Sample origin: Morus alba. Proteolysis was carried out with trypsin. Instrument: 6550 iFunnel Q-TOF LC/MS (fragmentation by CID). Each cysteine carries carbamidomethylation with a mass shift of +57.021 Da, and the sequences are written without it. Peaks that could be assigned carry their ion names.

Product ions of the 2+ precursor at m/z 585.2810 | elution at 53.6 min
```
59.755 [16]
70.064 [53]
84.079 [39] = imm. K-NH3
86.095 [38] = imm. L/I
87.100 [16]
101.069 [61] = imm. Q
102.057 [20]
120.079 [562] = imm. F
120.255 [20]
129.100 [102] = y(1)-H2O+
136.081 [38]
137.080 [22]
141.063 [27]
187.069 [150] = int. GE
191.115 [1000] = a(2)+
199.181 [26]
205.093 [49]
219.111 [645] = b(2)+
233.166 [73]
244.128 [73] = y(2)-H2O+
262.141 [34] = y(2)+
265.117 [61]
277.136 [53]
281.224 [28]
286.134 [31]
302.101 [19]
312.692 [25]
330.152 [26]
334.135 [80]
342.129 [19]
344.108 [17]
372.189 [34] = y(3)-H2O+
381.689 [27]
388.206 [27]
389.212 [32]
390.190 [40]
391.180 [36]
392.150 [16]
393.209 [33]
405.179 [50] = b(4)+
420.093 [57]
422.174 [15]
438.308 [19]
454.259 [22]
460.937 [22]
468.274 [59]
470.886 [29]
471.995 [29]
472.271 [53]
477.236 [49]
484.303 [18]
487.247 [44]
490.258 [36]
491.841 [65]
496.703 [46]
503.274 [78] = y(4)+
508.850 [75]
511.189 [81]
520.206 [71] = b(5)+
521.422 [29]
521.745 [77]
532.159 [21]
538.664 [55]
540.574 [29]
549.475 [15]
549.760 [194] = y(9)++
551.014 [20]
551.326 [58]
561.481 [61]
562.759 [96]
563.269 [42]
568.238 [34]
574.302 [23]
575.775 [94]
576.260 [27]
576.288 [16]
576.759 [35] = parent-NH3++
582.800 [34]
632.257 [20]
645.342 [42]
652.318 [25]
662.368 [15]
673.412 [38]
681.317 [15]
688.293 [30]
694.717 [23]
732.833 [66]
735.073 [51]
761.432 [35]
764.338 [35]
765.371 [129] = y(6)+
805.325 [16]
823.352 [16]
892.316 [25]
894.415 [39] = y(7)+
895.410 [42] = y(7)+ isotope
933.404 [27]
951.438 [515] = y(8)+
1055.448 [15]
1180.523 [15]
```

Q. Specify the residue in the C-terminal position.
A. K = lysine.

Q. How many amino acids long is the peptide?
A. It has 10 residues.

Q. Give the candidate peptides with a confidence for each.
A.
1. AFGEDFLQDK 99%

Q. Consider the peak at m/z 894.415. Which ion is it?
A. m/z 894.415 corresponds to y(7)+, i.e. the last 7 residues (EDFLQDK), charge 1+.